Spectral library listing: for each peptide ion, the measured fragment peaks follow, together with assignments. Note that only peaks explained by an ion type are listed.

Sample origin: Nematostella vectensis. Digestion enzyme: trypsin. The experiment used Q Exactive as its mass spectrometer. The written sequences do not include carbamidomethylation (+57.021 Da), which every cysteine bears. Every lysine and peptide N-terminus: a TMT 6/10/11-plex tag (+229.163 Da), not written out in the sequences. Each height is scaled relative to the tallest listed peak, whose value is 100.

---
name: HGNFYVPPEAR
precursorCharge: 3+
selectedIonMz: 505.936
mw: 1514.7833
mass: [110.071, 112.087, 120.080, 136.075, 158.092, 169.133, 175.118, 184.118, 195.112, 197.128, 199.107, 212.628, 227.102, 229.128, 230.169, 246.155, 298.138, 324.154, 339.233, 367.228, 375.197, 395.190, 424.249, 455.223, 472.250, 510.297, 538.291, 551.291, 552.275, 569.302, 657.364, 667.349, 668.370, 685.359, 820.427, 831.439, 848.421, 919.494, 947.488]
intensity: [1, 2, 44, 73, 3, 2, 16, 3, 2, 1, 2, 2, 5, 2, 7, 34, 4, 4, 2, 8, 3, 2, 5, 5, 35, 12, 86, 3, 8, 100, 56, 2, 14, 66, 19, 4, 16, 2, 1]
assignment: ["Imm-H", "Imm-R-NH3", "Imm-F", "Imm-Y", "y1-NH3", "internal VP-CO", "y1", "b1^2+", "internal PP", "internal VP", "internal PE-CO", "b2^2+", "internal PE", "y2-NH3", "cleaved tag", "y2", "internal PEA", "internal PPE", "a1", "b1", "y3", "internal PPEA", "b2", "y4-NH3", "y4", "a3", "b3", "y5-H2O", "y5-NH3", "y5", "a4", "b4-H2O", "y6", "b4", "a5", "y7", "b5", "a6", "b6"]
Confidence: 99%